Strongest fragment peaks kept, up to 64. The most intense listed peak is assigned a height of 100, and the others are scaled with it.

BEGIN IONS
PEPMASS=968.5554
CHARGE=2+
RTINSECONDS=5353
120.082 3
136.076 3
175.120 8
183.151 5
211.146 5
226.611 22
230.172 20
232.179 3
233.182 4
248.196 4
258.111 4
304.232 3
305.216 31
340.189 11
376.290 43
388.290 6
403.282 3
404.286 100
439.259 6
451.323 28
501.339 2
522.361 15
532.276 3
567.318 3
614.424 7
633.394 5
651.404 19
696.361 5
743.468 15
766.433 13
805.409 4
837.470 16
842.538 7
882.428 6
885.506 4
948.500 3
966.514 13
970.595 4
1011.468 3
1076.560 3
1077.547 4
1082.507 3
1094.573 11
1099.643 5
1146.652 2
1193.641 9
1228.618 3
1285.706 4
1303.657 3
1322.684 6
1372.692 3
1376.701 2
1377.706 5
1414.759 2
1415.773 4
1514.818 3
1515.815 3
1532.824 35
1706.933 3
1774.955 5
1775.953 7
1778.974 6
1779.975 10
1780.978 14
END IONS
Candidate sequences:
* (tmtpro)-VPLEVQEADEAK(tmtpro) (99%)
Modified residues: a TMTpro tag on the N-terminus and a TMTpro tag on K12 | Theoretical neutral mass: 1935.0810 Da | Precursor error: +7.9 ppm | Intensity explained: 73% | Protein match: Valine--tRNA ligase (Vars1, Q9Z1Q9) | Protein's organism: Mus musculus | Precursor neutral mass: 1935.096 Da | Residues the ladder does not order: none
Assignments: 183.151 -> internal PL-CO | 211.146 -> internal PL | 258.111 -> internal QE | 305.216 -> whole tag | 340.189 -> internal PLE | 376.290 -> a1 | 404.286 -> b1 | 439.259 -> internal PLEV | 451.323 -> y1 | 501.339 -> b2 | 522.361 -> y2 | 567.318 -> internal PLEVQ | 614.424 -> b3 | 633.394 -> y3-H2O | 651.404 -> y3 | 696.361 -> internal PLEVQE | 743.468 -> b4 | 766.433 -> y4 | 837.470 -> y5 | 842.538 -> b5 | 948.500 -> y6-H2O | 966.514 -> y6 | 970.595 -> b6 | 1076.560 -> y7-H2O | 1077.547 -> y7-NH3 | 1094.573 -> y7 | 1099.643 -> b7 | 1193.641 -> y8 | 1285.706 -> b9 | 1322.684 -> y9 | 1414.759 -> b10 | 1415.773 -> b10 M+1 | 1514.818 -> y11-H2O | 1515.815 -> y11-H2O M+1 | 1532.824 -> y11

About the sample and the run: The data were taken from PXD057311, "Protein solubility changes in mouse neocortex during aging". Taxonomy: Mus musculus. Recorded for this sample: run type: fraction series; material: neocortex; fraction: basic pH fraction 54. The proteins were cleaved with trypsin. Instrument and fragmentation method: Orbitrap Exploris 480, HCD.